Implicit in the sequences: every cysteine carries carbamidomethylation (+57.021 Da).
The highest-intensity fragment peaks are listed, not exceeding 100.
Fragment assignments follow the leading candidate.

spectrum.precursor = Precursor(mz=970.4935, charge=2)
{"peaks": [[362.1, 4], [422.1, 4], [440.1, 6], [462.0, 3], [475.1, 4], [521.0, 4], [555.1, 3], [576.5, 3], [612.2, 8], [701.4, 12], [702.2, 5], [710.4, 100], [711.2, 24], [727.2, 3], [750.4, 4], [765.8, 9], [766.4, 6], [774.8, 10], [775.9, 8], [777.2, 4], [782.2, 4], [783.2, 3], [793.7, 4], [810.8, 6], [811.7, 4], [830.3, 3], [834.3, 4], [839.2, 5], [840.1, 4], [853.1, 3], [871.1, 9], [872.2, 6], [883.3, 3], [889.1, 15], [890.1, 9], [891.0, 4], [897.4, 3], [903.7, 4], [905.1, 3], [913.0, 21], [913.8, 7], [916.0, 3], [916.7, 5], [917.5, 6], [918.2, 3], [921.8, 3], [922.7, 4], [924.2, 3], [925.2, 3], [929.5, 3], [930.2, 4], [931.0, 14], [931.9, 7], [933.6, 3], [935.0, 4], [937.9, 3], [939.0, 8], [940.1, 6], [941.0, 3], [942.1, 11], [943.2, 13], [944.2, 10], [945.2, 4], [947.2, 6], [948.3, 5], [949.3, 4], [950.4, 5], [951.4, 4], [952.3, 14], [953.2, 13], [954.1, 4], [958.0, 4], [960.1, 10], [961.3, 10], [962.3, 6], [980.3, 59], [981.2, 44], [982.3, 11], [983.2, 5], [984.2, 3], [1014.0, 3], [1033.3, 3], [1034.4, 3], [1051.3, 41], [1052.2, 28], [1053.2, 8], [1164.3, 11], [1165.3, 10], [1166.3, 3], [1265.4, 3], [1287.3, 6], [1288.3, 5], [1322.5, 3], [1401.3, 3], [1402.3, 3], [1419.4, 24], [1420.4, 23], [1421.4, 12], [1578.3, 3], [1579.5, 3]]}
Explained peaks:
ion	m/z
y5	475.1
y6 +H	612.2
y8 +GL	782.2
y9 +T	883.3
y10 +P	980.3
y11 +A	1051.3
y12 +L	1164.3
y13 +T	1265.4
y14 +G	1322.5
y15 +P	1419.4
y15^2	710.4
y16^2 +E	774.8
y18^2 +FE	913.0
b4	521.0
b8	889.1
b9 +A	960.1
y11-18	1033.3
y11-17	1034.4
y16-18^2	765.8
b8-18	871.1
b9-18	942.1
b8-18+i	872.2
b8+i	890.1
y10+i	981.2
y11+i	1052.2
y12+i	1165.3
y15+i	1420.4
Ranked matches: {"DFEEPGTLAPTGLHLGGTK": "near certain"}
Modifications: none
Calculated mass: 1938.9687 Da
Intensity explained: 54%
Bond coverage: 12 of 18

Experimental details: enzyme=trypsin. Acquired with CID fragmentation. Low-resolution MS/MS; allow 0.5 m/z on fragment masses.